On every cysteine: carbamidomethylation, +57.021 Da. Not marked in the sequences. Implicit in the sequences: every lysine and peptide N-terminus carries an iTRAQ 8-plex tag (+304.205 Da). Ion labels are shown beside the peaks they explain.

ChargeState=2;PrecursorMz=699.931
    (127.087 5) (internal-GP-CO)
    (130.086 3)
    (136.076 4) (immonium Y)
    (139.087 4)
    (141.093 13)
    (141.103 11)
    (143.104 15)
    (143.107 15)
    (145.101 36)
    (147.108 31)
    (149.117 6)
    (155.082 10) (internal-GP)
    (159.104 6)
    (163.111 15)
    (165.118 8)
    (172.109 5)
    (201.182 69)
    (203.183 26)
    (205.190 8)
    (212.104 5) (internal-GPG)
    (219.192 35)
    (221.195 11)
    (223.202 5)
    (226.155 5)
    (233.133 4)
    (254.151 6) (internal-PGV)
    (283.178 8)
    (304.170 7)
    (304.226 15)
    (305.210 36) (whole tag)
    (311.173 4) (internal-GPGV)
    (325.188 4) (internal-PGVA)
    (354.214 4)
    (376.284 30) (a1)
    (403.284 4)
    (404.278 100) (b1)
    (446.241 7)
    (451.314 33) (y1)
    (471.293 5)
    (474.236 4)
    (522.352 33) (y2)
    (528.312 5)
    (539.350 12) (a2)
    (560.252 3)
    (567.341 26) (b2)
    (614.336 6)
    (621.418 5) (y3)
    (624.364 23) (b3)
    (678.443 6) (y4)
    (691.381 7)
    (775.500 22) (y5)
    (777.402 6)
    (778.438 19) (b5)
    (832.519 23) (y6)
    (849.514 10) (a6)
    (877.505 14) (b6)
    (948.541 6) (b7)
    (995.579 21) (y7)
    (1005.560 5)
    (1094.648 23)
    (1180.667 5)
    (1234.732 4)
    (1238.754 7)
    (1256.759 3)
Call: VYGPGVAK
Confidence: confident
Also possible: -
Mods: only the fixed ones; Matched intensity: 50%; Backbone bonds with an ion: 7 of 7; Protein match: Filamin A (FLNA, A0A452E7C9); Protein positions: 774-781; Organism: Capra hircus; Precursor neutral mass: 1397.847 Da; Residues whose order the peaks leave open: none

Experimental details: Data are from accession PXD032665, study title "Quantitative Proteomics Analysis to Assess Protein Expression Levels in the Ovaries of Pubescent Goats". Material from Capra hircus was analysed. Sample details: strain: Anhui white goat; material: ovary; itraq mix: prepubertal and pubertal ovaries. Proteins were subjected to digestion with trypsin. Acquisition was done on Q Exactive HF.